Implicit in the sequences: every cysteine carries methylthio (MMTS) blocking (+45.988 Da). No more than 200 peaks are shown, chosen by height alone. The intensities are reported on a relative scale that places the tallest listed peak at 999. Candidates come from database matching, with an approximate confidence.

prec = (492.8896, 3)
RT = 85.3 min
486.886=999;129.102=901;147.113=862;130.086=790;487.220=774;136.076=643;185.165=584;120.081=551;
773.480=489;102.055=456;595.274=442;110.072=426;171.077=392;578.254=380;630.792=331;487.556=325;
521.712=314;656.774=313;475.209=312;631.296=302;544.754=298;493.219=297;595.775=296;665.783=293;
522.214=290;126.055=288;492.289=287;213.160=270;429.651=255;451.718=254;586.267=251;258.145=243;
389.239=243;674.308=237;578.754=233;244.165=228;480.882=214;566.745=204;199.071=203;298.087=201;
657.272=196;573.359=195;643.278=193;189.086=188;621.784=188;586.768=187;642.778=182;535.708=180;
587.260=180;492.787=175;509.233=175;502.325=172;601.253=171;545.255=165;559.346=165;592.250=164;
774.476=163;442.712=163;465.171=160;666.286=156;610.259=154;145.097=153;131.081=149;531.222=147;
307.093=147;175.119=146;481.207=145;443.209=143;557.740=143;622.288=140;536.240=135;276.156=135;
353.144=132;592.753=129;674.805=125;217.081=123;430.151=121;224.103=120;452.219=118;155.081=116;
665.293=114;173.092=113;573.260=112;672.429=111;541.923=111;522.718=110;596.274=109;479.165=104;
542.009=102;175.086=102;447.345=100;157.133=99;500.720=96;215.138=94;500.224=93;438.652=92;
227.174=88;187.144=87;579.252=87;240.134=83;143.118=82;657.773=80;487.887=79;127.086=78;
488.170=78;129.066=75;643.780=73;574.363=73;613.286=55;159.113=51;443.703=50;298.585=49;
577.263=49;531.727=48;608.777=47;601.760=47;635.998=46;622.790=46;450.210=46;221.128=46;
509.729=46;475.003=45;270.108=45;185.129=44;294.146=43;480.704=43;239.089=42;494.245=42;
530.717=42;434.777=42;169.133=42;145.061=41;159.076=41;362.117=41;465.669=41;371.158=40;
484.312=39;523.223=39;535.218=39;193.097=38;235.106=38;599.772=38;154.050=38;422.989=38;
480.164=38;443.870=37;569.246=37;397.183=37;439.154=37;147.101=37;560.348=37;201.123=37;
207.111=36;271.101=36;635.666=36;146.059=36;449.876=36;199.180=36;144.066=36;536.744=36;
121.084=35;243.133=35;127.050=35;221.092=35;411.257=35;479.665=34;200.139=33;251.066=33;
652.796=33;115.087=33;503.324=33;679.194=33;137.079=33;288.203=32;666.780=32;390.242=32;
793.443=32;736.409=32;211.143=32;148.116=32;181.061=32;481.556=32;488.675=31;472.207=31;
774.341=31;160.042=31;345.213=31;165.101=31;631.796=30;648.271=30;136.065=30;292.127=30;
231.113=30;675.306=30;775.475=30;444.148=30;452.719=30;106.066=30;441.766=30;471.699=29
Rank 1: ESATADAGYAILEK and a calcium ion in place of two protons (+37.947 Da), position not fixed by the fragments
How sure: 90%
Not ruled out: nothing close
From protein: RNA-binding protein 10 (RBM10, P98175)
Location: 686-699
Taxon: Homo sapiens
Marked peaks: {"102.055": "a(1)", "129.102": "y(1)-18", "130.086": "y(1)-17", "136.076": "imm. Y", "137.079": "imm. Y isotope", "147.113": "y(1)", "148.116": "y(1) isotope", "189.086": "a(2)", "199.071": "b(2)-18", "217.081": "b(2)", "258.145": "y(2)-18", "270.108": "b(3)-18", "276.156": "y(2)", "292.127": "int(AGY)", "371.158": "b(4)-18", "389.239": "y(3)", "390.242": "y(3) isotope", "397.183": "y(11)^3", "449.876": "y(13)^3", "450.210": "y(13)^3 isotope", "484.312": "y(4)-18", "486.886": "prec-18^3", "487.220": "prec-18^3 isotope", "487.556": "prec-18^3 2nd isotope", "487.887": "prec-18^3 3rd isotope", "500.224": "y(9)-18^2", "500.720": "y(9)-17^2", "502.325": "y(4)", "503.324": "y(4) isotope", "509.233": "y(9)^2", "536.240": "y(10)-17^2", "536.744": "y(10)-17^2 isotope", "544.754": "y(10)^2", "545.255": "y(10)^2 isotope", "573.359": "y(5)", "574.363": "y(5) isotope", "586.267": "y(11)-18^2", "586.768": "y(11)-18^2 isotope", "595.274": "y(11)^2", "595.775": "y(11)^2 isotope", "596.274": "y(11)^2 2nd isotope", "621.784": "y(12)-18^2", "622.288": "y(12)-18^2 isotope", "622.790": "y(12)-18^2 2nd isotope", "630.792": "y(12)^2", "631.296": "y(12)^2 isotope", "631.796": "y(12)^2 2nd isotope", "674.308": "y(13)^2", "674.805": "y(13)^2 isotope", "675.306": "y(13)^2 2nd isotope", "793.443": "y(7)"}

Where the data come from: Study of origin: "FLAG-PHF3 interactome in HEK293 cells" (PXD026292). Origin (species): Homo sapiens. The protein sample was treated with trypsin for digestion. The mass spectrometer used was Q Exactive, with HCD as the fragmentation method.